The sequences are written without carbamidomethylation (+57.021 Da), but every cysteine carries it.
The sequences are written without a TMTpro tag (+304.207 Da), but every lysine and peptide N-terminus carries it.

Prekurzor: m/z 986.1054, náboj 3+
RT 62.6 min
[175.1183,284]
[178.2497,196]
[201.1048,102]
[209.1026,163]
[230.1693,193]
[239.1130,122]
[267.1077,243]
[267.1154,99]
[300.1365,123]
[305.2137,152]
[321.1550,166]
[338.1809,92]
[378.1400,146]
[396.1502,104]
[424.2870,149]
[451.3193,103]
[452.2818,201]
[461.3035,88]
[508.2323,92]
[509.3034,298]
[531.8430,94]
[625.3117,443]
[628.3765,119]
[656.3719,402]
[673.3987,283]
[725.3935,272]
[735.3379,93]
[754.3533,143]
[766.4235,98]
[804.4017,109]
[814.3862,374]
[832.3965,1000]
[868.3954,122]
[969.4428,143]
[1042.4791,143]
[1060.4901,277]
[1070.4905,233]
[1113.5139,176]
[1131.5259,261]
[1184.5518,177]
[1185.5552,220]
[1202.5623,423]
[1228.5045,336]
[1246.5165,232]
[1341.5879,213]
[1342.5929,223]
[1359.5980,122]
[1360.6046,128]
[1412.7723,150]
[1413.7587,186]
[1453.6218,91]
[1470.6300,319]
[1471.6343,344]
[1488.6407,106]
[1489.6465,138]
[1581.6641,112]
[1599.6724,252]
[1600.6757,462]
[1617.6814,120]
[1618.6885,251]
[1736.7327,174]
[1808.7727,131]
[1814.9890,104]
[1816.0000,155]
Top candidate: FGFCPM[Oxidation]AAHEEICTTNEGVM[Oxidation]YR
P(correct): 98%
PTMs: oxidation on M6 and oxidation on M20; Calculated mass: 2955.2984 Da; Error: -1.4 ppm; Share of listed intensity explained: 57%; Bonds covered: 13 of 21; Protein match: Fibronectin (FN1, P02751); Protein's organism: Homo sapiens; Residues the ladder does not order: C4-M6, C13-E17, G18-M20
Matched peaks: y1 (175.1183) | int. AH (209.1026) | int. HE-CO (239.1130) | int. HE (267.1077) | whole tag (305.2137) | y5^2+ (321.1550) | y2 (338.1809) | int. HEE-H2O (378.1400) | int. HEE (396.1502) | a1 (424.2870) | b1 (452.2818) | b2 (509.3034) | a3 (628.3765) | b3 (656.3719) | b6-H2O (1042.4791) | b6 (1060.4901) | b7-H2O (1113.5139) | b7 (1131.5259) | b8-H2O (1184.5518) | b8-H2O M+1 (1185.5552) | b8 (1202.5623) | y10-H2O (1228.5045) | y10 (1246.5165) | y11-H2O (1341.5879) | y11-H2O M+1 (1342.5929) | y11 (1359.5980) | y11 M+1 (1360.6046) | y12-H2O (1470.6300) | y12-H2O M+1 (1471.6343) | y12 (1488.6407) | y12 M+1 (1489.6465) | y13-H2O (1599.6724) | y13-H2O M+1 (1600.6757) | y13 (1617.6814) | y14-H2O (1736.7327)

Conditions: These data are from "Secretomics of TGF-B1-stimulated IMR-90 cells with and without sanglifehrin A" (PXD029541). This one is from Homo sapiens. Conditioned medium (secretome) of IMR-90 fibroblasts; trypsin digestion, TMT labelling, pooling and fractionation; LC-MS/MS on an Orbitrap Fusion Lumos. Conditions of this sample: strain: IMR-90; material: lung fibroblast culture supernatant (secretome); method: TMT multiplexed, Orbitrap Fusion Lumos; extract: tryptic peptides. Proteins were cut into peptides with trypsin.